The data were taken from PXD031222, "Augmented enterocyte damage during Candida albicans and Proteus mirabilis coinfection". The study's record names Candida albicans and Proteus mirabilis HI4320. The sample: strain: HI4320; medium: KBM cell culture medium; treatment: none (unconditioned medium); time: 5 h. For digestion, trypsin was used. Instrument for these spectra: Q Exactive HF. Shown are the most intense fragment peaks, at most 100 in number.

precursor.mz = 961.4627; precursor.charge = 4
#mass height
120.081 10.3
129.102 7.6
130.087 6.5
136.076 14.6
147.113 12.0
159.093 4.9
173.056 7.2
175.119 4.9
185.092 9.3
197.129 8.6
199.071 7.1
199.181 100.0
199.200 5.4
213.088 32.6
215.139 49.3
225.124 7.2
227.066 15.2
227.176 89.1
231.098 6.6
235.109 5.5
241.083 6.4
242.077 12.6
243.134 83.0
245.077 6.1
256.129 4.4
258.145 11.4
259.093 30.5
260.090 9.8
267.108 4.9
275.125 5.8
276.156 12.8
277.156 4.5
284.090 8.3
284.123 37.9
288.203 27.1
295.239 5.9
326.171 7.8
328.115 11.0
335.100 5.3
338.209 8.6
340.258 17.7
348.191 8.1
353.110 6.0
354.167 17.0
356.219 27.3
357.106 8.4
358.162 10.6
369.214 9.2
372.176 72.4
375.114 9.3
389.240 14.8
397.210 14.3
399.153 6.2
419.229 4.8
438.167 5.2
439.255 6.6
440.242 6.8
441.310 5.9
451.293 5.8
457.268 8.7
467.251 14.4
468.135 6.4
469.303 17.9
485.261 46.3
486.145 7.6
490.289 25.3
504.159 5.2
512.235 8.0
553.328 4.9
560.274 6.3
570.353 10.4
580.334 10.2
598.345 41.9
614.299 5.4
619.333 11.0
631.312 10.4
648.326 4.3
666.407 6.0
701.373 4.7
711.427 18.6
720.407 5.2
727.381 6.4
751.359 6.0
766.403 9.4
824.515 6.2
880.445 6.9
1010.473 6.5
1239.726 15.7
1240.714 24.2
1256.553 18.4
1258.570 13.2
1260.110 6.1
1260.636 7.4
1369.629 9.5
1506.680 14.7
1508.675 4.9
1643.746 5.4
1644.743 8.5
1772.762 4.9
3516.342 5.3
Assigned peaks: 147.11 = y1 +K; 276.16 = y2 +E; 389.24 = y3 +L; 490.29 = y4 +T; 619.33 = y5 +E; 766.40 = y6 +F; 880.45 = y7 +N; 1256.55 = y10 +SC[Carbamidomethyl]E; 1369.63 = y11 +I; 1506.68 = y12 +H; 1643.75 = y13 +H; 227.18 = b2 +LI; 340.26 = b3 +I; 469.30 = b4 +E; 598.35 = b5 +E; 711.43 = b6 +L; 824.52 = b7 +L; 129.10 = y1-18; 130.09 = y1-17; 258.15 = y2-18; 451.29 = b4-18; 580.33 = b5-18; 199.18 = a2; 441.31 = a4; 570.35 = a5; 242.08 = DGS-18 internal; 260.09 = DGS internal; 284.12 = PDA internal; 328.12 = DPD internal; 338.21 = IIE-18 internal; 348.19 = ALY internal; 354.17 = IEE-18 internal; 356.22 = IIE internal; 358.16 = LED internal; 372.18 = IEE internal; 375.11 = DGSD internal; 397.21 = PDAL internal; 399.15 = DPDA internal; 419.23 = ALYA internal; 485.26 = IIEE internal; 560.27 = PDALY internal; 631.31 = PDALYA internal; 120.08 = immonium F; 136.08 = immonium Y; 1644.74 = y13+i
Peptide: LIIEELLEDGSDPDALYAIEHHISC[Carbamidomethyl]ENFETLEK (prob. 99%)
Calculated monoisotopic mass: 3841.8244 Da
Explained intensity: 59%
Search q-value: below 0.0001
From protein: Regulator of ribonuclease activity B (rraB, B4F2M5)
Residues: 16-48
Precursor neutral mass: 3841.822 Da